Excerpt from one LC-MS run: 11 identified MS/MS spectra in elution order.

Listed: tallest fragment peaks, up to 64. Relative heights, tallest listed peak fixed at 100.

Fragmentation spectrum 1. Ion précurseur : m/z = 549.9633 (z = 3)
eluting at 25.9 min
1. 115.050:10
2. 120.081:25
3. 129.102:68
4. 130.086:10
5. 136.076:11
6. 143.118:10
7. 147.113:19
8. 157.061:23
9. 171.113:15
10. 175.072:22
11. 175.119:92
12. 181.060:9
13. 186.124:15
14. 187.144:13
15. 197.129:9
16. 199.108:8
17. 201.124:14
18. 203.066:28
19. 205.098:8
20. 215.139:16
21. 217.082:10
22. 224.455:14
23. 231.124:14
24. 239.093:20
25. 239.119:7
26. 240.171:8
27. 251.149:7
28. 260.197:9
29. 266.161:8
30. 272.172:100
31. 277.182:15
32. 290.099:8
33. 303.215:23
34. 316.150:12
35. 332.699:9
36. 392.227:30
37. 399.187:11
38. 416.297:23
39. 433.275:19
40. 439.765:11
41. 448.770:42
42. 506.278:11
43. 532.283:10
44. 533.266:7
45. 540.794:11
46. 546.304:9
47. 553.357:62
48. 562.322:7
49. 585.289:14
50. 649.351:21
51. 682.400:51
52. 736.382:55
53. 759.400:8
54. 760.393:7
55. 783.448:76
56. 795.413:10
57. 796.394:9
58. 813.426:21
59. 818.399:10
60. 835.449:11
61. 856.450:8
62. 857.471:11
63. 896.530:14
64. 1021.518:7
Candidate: KHTIFGEVSSETGKK (prob. 99%)
Fragment ions: 120.08: immonium F; 129.10: y1-H2O; 130.09: y1-NH3; 147.11: y1; 266.16: b2; 433.28: y4; 562.32: y5; 649.35: y6; 736.38: y7; 760.39: y14²⁺; 795.41: b7-H2O; 796.39: b7-NH3; 813.43: b7; 835.45: y8; 1021.52: y10

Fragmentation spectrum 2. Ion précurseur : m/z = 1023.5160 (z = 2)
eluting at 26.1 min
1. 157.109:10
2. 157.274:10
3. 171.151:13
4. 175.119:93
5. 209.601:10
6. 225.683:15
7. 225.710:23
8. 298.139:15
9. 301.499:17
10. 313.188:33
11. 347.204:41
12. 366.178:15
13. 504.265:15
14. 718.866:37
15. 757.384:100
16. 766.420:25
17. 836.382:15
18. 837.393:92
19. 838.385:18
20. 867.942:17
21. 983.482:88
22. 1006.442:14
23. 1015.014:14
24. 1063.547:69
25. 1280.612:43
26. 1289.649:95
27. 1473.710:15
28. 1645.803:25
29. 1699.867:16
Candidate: VVNAPERPAEPEPSPEATR (prob. 90%)
Fragment ions: 157.11: y1-H2O; 171.15: a2; 175.12: y1; 298.14: int. APE; 313.19: b3; 347.20: y3; 718.87: y13²⁺; 757.38: y7; 766.42: b7; 983.48: y9; 1063.55: b10; 1280.61: y12; 1289.65: b12

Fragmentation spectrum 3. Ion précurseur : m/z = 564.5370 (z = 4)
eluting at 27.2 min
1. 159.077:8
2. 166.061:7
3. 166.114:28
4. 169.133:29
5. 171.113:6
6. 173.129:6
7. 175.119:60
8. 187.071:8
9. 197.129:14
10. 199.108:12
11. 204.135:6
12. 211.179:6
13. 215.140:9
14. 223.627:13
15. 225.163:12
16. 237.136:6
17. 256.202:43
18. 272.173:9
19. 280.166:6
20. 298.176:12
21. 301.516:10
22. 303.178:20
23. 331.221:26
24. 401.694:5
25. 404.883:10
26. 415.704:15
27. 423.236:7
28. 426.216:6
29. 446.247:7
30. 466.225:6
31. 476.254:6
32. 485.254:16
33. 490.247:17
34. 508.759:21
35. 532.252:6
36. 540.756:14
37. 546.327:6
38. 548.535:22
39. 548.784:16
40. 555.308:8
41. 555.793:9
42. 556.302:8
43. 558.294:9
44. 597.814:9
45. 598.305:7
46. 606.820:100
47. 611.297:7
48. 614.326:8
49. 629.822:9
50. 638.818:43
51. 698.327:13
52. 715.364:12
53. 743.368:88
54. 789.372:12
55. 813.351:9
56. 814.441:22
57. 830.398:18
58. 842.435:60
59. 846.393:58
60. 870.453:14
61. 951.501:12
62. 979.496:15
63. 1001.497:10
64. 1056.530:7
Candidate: LRESGAEVHPVTLTGM(ox)DDRR (prob. 90%)
Fragment ions: 166.11: y2²⁺; 175.12: y1; 223.63: y3²⁺; 280.17: int. PVT-H2O; 298.18: int. PVT; 331.22: y2; 426.22: y11³⁺; 446.25: y3; 490.25: b9²⁺; 508.76: y9-CH4SO²⁺; 532.25: y9-NH3²⁺; 540.76: y9²⁺; 548.54: prec-CH4SO⁴⁺; 548.78: prec-CH4SO⁴⁺ 13C; 606.82: y11-CH4SO²⁺; 614.33: b6; 629.82: b12-H2O²⁺; 638.82: y11²⁺; 743.37: b7; 814.44: a8; 842.44: b8; 951.50: a9; 979.50: b9

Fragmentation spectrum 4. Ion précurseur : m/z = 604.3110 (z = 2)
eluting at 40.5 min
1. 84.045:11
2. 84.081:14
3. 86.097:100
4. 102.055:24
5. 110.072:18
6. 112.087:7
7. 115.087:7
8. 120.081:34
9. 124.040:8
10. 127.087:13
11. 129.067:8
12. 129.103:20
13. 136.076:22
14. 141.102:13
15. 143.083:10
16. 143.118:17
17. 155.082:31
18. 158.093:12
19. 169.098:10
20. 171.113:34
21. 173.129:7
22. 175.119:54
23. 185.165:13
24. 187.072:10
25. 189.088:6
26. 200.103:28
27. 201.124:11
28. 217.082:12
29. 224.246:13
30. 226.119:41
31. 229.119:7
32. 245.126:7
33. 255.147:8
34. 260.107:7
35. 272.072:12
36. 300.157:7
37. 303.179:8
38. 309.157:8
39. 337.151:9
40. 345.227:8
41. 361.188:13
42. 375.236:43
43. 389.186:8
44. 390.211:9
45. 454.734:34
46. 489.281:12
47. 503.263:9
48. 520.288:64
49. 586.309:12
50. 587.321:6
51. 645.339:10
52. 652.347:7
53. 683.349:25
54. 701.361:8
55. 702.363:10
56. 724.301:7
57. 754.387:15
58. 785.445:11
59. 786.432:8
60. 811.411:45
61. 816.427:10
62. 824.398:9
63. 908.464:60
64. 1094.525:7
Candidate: LGEPGAYPFTR (prob. 99%)
Fragment ions: 84.05: immonium E-H2O; 86.10: immonium L/I; 102.06: immonium E; 112.09: immonium R-NH3; 120.08: immonium F; 127.09: int. PG-CO; 129.07: int. GA; 136.08: immonium Y; 143.12: a2; 155.08: int. PG; 158.09: y1-NH3; 171.11: b2; 175.12: y1; 187.07: int. GE; 226.12: int. PGA; 245.13: int. PF; 300.16: b3; 454.73: y8²⁺; 503.26: y4-NH3; 520.29: y4; 683.35: y5; 754.39: y6; 811.41: y7; 908.46: y8; 1094.53: y10

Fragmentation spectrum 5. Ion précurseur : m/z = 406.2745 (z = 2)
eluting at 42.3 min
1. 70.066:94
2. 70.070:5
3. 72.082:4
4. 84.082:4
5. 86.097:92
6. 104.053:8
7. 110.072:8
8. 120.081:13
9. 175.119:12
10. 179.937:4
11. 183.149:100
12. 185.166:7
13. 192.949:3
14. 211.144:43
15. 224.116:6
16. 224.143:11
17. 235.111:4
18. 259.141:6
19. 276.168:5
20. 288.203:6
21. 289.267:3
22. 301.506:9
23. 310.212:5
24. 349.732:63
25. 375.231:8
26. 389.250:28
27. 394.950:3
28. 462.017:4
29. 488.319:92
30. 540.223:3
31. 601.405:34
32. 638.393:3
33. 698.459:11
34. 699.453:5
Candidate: LPIVLTR (prob. 99%)
Fragment ions: 70.07: immonium P; 72.08: immonium V; 86.10: immonium L/I; 175.12: y1; 183.15: a2; 211.14: b2; 259.14: y2-NH3; 276.17: y2; 310.21: int. PIV; 349.73: y6²⁺; 389.25: y3; 488.32: y4; 601.41: y5; 698.46: y6

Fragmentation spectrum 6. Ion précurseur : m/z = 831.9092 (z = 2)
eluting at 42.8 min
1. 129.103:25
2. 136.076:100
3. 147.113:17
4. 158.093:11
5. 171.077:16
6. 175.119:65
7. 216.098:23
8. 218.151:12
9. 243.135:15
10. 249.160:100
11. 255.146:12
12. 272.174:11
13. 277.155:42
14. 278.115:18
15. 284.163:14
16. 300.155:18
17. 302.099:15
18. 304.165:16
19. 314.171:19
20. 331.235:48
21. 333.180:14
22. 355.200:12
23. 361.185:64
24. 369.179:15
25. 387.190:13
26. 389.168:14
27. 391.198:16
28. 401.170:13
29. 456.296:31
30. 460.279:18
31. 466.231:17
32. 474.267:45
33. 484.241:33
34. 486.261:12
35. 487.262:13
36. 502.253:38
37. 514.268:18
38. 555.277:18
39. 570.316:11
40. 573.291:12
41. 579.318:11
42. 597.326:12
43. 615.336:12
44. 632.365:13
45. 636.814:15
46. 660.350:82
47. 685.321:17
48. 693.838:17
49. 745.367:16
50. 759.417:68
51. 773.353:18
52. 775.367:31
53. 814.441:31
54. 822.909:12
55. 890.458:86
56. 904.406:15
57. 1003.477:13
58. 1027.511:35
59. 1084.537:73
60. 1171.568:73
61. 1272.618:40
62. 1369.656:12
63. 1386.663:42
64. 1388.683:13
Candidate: LYNTSGHMVWIGER (prob. 99%)
Fragment ions: 136.08: immonium Y; 158.09: y1-NH3; 175.12: y1; 216.10: int. NT; 249.16: a2; 277.16: b2; 278.12: int. YN; 300.16: int. IGE; 304.17: y2; 361.19: y3; 387.19: b7²⁺; 391.20: b3; 474.27: y4; 514.27: y8²⁺; 636.81: y11²⁺; 660.35: y5; 685.32: y12-NH3²⁺; 693.84: y12²⁺; 745.37: a7; 759.42: y6; 773.35: b7; 775.37: y13²⁺; 822.91: prec-H2O²⁺; 890.46: y7; 904.41: b8; 1003.48: b9; 1027.51: y8; 1084.54: y9; 1171.57: y10; 1272.62: y11; 1369.66: y12-NH3; 1386.66: y12

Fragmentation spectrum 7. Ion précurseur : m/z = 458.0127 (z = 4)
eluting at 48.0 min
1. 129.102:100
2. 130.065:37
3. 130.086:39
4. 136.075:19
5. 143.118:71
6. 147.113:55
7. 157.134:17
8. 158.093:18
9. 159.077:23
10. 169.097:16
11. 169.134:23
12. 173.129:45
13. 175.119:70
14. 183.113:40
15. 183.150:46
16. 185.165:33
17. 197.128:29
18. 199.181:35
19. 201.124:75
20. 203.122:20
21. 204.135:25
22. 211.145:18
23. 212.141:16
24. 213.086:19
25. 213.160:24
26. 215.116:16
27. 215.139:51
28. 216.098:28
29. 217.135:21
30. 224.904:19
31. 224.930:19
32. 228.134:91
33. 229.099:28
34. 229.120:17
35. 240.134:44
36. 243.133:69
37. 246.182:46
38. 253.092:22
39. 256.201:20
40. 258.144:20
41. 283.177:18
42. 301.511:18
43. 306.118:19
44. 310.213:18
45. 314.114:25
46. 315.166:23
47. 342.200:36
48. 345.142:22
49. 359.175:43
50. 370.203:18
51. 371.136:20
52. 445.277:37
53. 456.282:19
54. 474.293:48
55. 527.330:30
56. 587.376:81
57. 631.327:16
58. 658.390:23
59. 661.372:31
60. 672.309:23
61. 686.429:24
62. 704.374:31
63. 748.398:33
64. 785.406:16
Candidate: IKEEDGIVTGTVIEVVK (prob. 90%)
Fragment ions: 129.10: y1-H2O; 130.09: y1-NH3; 147.11: y1; 173.13: y3²⁺; 246.18: y2; 456.28: y4-H2O; 474.29: y4; 587.38: y5; 785.41: b7

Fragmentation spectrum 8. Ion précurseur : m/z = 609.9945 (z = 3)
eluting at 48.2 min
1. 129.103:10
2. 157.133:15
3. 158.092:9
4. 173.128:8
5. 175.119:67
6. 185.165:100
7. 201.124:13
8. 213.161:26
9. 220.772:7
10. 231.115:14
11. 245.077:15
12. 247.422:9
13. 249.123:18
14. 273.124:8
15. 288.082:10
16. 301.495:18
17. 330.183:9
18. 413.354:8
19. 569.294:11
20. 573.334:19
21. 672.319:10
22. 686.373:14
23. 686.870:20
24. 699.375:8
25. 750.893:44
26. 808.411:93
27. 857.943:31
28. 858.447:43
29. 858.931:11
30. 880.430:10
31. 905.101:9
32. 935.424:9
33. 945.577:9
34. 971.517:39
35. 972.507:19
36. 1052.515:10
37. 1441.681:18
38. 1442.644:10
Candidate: IVDEMLRPTAEAVLDR (prob. 90%)
Fragment ions: 158.09: y1-NH3; 175.12: y1; 185.17: a2; 213.16: b2; 245.08: int. DE; 273.12: y2-NH3; 569.29: int. PTAEAV; 573.33: y5; 686.37: y12²⁺; 686.87: y12²⁺ 13C; 750.89: y13²⁺; 808.41: y14²⁺; 857.94: y15²⁺; 858.45: y15²⁺ 13C; 971.52: y9

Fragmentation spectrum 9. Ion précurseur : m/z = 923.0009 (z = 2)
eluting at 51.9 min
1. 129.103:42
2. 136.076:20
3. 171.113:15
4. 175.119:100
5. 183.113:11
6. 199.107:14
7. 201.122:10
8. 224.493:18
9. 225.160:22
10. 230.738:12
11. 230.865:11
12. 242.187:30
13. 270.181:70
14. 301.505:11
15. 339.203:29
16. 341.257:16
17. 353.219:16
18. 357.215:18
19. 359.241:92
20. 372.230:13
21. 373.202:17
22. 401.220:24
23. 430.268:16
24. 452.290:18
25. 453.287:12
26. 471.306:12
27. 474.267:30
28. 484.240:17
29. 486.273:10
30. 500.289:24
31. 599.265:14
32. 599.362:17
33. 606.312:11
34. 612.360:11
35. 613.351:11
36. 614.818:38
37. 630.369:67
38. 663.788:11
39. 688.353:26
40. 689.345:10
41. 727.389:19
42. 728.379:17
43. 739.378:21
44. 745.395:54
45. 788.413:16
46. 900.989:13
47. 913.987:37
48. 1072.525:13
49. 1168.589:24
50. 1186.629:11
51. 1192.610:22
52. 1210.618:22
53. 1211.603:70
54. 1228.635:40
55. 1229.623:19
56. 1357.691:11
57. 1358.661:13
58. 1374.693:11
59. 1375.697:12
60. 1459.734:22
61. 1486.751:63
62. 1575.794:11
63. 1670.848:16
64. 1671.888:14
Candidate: IGVVTFPGTLDDRDALR (prob. 99%)
Fragment ions: 171.11: b2; 175.12: y1; 183.11: int. VT-H2O; 201.12: int. VT; 242.19: a3; 270.18: b3; 357.22: int. GVVT; 359.24: y3; 452.29: b5-H2O; 474.27: y4; 484.24: int. PGTLD; 599.27: int. PGTLDD; 599.36: b6-H2O; 612.36: y5-H2O; 614.82: y11²⁺; 630.37: y5; 688.35: y12²⁺; 727.39: y6-H2O; 745.40: y6; 788.41: y14²⁺; 913.99: prec-H2O²⁺; 1210.62: y11-H2O; 1211.60: y11-NH3; 1228.64: y11; 1357.69: y12-H2O; 1358.66: y12-NH3; 1375.70: y12; 1459.73: y13-NH3; 1486.75: b14

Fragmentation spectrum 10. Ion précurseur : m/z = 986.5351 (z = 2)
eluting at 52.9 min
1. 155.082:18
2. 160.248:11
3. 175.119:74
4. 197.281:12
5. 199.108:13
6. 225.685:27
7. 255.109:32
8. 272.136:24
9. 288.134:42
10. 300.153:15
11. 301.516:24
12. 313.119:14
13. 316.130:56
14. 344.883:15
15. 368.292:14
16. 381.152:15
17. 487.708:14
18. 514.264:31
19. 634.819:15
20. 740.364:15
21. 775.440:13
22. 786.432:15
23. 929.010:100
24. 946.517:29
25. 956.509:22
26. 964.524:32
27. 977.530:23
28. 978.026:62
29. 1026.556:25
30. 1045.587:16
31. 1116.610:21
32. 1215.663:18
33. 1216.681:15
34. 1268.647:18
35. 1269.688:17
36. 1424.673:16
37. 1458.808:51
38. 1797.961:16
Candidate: DRLEGSVVAVGNAPTALFR (prob. 99%)
Fragment ions: 175.12: y1; 199.11: int. PT; 255.11: b2-NH3; 272.14: b2; 300.15: int. LEG; 514.26: b4; 740.36: b7-NH3; 775.44: y7; 929.01: y18²⁺; 946.52: y9; 977.53: prec-H2O²⁺; 978.03: prec-NH3²⁺; 1026.56: b10; 1045.59: y10; 1116.61: y11; 1215.66: y12; 1268.65: b13; 1458.81: y15; 1797.96: b18

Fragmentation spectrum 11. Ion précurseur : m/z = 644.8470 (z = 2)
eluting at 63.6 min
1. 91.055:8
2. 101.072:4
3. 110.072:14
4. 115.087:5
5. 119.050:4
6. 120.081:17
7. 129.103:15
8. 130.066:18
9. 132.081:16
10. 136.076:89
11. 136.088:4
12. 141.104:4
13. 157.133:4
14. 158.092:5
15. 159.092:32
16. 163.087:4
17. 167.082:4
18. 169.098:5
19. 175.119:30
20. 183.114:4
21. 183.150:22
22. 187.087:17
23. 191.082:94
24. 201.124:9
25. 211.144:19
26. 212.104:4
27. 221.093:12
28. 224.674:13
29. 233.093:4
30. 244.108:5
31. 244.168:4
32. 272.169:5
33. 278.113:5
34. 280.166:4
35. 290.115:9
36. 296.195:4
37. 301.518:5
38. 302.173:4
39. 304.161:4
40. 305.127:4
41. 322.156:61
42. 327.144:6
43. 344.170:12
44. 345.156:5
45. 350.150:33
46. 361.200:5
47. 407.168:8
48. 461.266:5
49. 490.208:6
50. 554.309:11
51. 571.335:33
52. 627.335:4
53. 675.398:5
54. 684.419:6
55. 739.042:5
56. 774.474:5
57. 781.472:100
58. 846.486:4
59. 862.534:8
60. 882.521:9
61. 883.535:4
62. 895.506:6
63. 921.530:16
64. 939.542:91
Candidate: YWGTPLPIWR (prob. 99%)
Fragment ions: 136.08: immonium Y; 158.09: y1-NH3; 159.09: immonium W; 175.12: y1; 183.15: int. PL-CO; 211.14: int. PL; 244.11: int. WG; 322.16: a2; 327.14: int. WGT-H2O; 344.17: y2-NH3; 345.16: int. WGT; 350.15: b2; 361.20: y2; 407.17: b3; 461.27: y8-H2O²⁺; 490.21: b4-H2O; 554.31: y4-NH3; 571.34: y4; 684.42: y5; 781.47: y6; 882.52: y7; 921.53: y8-H2O; 939.54: y8

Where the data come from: Sample origin: Streptomyces peucetius subsp. caesius. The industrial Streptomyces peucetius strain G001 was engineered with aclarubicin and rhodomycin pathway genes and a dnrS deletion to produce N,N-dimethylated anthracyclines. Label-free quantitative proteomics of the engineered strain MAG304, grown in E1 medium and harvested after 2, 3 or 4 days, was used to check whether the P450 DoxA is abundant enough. For digestion, trypsin was used. Mass spectrometer: Q Exactive HF. Fragmentation method: HCD.